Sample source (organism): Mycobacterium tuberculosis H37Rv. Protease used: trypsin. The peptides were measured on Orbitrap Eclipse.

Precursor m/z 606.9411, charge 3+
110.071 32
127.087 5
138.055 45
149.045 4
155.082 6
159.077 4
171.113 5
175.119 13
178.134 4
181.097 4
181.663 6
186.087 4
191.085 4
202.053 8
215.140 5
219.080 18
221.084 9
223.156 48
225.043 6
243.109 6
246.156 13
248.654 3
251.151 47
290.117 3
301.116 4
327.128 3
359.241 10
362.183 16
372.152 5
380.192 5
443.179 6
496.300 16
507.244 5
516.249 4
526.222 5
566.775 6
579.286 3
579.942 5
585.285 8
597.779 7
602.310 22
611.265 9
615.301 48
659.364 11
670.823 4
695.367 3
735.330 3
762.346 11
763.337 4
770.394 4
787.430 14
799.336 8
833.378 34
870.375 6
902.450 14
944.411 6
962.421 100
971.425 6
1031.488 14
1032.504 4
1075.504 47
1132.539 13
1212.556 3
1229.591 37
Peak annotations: y(1) at 175.119, y(2) at 246.156, y(3) at 359.241, y(4) at 496.300, y(4)^2+ at 248.654, y(5) at 659.364, y(6) at 787.430, y(7) at 902.450, y(8) at 1031.488, y(8)^2+ at 516.249, y(9) at 1132.539, y(9)^2+ at 566.775, y(10) at 1229.591, y(10)^2+ at 615.301, b(2) at 219.080, b(3) at 290.117, y(6)-NH3 at 770.394, y(8)-H2O^2+ at 507.244, y(10)-NH3 at 1212.556, y(11)-H2O^2+ at 670.823, b(2)-CH4SO at 155.082, a(2) at 191.085, internal ANG at 243.109, internal NGE at 301.116, internal ANGE at 372.152, internal PTED at 443.179, immonium H at 110.071
Possible identities:
1. AM[Oxidation]ANGEPTEDQYHIAR	99%
PTMs: oxidation on M2 | Theoretical neutral mass: 1817.8003 Da | Intensity explained: 38% | Bond coverage: 12 of 15 | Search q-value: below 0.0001 | From protein: HTH-type transcriptional repressor KstR (kstR, P96856) | Location: 164-179 | Precursor neutral mass: 1817.801 Da | Order taken from the database: A1-M2, N4-E6
Probably mixed in: HLEAC[Carbamidomethyl]PGC[Carbamidomethyl]LR (2+, m/z 606.78): b(2) at 251.151, b(3) at 380.192, y(5) at 602.310, b(5) at 611.265, y(7) at 833.378, y(8) at 962.421, y(9) at 1075.504